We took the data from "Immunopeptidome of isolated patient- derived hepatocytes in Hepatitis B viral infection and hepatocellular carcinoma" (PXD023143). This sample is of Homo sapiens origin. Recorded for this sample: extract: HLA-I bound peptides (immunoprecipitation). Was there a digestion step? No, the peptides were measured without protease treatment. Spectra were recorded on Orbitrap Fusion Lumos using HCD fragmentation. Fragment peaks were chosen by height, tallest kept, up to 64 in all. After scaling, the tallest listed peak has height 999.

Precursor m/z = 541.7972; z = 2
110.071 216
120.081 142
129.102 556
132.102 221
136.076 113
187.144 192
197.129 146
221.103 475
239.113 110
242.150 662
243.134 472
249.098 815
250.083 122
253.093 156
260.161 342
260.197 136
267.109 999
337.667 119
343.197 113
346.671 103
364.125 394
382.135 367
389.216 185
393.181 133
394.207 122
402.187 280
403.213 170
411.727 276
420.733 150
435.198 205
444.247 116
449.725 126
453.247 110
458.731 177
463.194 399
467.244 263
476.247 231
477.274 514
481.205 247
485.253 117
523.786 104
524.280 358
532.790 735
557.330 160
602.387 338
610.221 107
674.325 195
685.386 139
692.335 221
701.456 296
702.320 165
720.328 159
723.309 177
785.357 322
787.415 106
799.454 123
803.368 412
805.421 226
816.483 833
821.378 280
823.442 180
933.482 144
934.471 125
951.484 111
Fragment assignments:
| m/z | ion |
|---|---|
| 132.10 | y1 |
| 260.16 | y2 |
| 602.39 | y5 |
| 701.46 | y6 |
| 816.48 | y7 |
| 477.27 | y8(2+) |
| 267.11 | b2 |
| 382.14 | b3 |
| 481.21 | b4 |
| 951.48 | b8 |
| 476.25 | b8(2+) |
| 242.15 | y2-H2O |
| 243.13 | y2-NH3 |
| 799.45 | y7-NH3 |
| 249.10 | b2-H2O |
| 364.13 | b3-H2O |
| 463.19 | b4-H2O |
| 692.34 | b6-H2O |
| 346.67 | b6-H2O(2+) |
| 805.42 | b7-H2O |
| 403.21 | b7-H2O(2+) |
| 933.48 | b8-H2O |
| 934.47 | b8-NH3 |
| 467.24 | b8-H2O(2+) |
| 239.11 | a2 |
| 532.79 | precursor-H2O(2+) |
| 253.09 | int. HD |
| 343.20 | int. DVK |
| 444.25 | int. DVKT |
| 110.07 | imm H |
First choice: EHDVKTLQL [near certain, 99%]
PTMs: none
Formula: C47H79N13O16
Calculated mass: 1081.5768 Da
Backbone bonds with an ion: 6 of 8
Source protein: ETS-related transcription factor Elf-2 (ELF2, Q15723)
Species: Homo sapiens
Precursor neutral mass: 1081.580 Da
Residues whose order the peaks leave open: K5-L7